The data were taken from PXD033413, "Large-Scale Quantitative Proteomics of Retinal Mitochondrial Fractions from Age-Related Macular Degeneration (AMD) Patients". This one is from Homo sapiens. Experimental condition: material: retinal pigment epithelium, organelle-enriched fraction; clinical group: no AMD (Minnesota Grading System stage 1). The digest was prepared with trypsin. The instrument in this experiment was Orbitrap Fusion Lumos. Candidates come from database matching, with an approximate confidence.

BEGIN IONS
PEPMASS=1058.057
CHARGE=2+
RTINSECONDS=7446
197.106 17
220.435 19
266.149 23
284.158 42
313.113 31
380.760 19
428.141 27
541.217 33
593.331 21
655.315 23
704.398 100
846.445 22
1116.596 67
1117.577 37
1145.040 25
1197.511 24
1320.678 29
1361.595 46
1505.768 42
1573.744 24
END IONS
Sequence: PSVVNLGQGFPDISPPTYVK
Confidence in the match: strong
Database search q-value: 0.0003; Protein: Kynurenine--oxoglutarate transaminase 3 (KYAT3, Q6YP21); Organism: Homo sapiens; Order not shown by the fragments: P1-V3, V4-L6, G7-Q8, G9-F10, P11-S14, P15-K20
Fragment assignments: 704.40: y6 | 1116.60: y10 | 1505.77: y14 | 284.16: b3 | 1320.68: y12 | 266.15: b3-H2O | 593.33: b6-NH3